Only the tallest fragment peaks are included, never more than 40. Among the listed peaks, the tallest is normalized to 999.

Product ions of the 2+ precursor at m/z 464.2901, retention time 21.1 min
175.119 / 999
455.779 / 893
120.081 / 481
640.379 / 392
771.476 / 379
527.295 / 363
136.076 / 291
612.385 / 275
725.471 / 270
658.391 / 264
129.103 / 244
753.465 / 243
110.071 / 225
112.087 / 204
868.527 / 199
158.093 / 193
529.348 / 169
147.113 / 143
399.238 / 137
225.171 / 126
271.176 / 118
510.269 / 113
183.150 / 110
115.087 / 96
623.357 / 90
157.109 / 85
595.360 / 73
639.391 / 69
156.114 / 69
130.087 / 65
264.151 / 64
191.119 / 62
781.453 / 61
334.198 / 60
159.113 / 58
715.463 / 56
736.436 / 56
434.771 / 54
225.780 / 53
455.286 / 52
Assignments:
112.087	Imm-R-NH3
157.109	y1-H2O+
158.093	y1-NH3+
175.119	y1+
264.151	b4++
271.176	y2-NH3+
399.238	b3+
455.286	prec-H2O++
455.779	prec-NH3++
510.269	b4-NH3+
527.295	b4+
529.348	y4+
612.385	a5+
623.357	b5-NH3+
640.379	b5+
658.391	y5+
725.471	a6+
736.436	b6-NH3+
753.465	b6+
771.476	y6+
Candidate: RLEQILR (confidence 95%)
Modified residues: none; Elemental formula: C40H74N14O11; Precursor mass error: -0.5 ppm; Share of listed intensity explained: 67%; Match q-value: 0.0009; Measured neutral mass: 926.566 Da; Residues whose order the peaks leave open: none

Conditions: Species sampled: Triticum aestivum. GFP-tagged wheat proteins TaRACK1B, TaSGT1 and TaHSP90 were transiently expressed in wheat protoplasts and immunoprecipitated to identify their co-purifying interacting proteins by LC-MS/MS. Each run holds the pull-down of one bait protein. The sample: material: protoplasts; genotype: transient expression of TaSGT1-GFP; treatment: bait TaSGT1-GFP; time: 16 h after transfection; extract: immunoprecipitation eluate. Proteolysis: trypsin. Frag. method: HCD.